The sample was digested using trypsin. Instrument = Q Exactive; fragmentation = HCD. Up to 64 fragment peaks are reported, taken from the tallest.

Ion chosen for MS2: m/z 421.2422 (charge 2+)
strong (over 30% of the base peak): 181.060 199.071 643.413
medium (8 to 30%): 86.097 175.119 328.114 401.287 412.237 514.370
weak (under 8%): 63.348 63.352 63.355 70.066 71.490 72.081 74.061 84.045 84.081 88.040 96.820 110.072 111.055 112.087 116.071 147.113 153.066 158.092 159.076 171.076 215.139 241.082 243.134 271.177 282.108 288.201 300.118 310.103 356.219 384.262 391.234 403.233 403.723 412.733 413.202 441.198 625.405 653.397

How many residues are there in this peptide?
Residue count: 7.

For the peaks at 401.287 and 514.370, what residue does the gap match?
The peaks are 113.083 apart, matching leucine or isoleucine (L/I) with residue mass 113.084.

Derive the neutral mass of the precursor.
(m/z − 1.00728) × 2 = 840.470 Da.

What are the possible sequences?
DPDLLIR
Confidence in the match: strong

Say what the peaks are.
175.119 -> y1, 288.201 -> y2, 401.287 -> y3, 514.370 -> y4, 328.114 -> b3, 441.198 -> b4, 158.092 -> y1-NH3, 271.177 -> y2-NH3, 384.262 -> y3-NH3, 310.103 -> b3-H2O, 88.040 -> a1, 300.118 -> a3, 413.202 -> a4, 412.237 -> parent-H2O^2, 412.733 -> parent-NH3^2, 70.066 -> Imm-P, 86.097 -> Imm-L/I, 112.087 -> Imm-R-NH3

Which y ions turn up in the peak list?
y1, y2, y3 and y4.

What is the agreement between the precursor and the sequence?
Since the calculated m/z is 421.2425, the error works out to -0.8 ppm.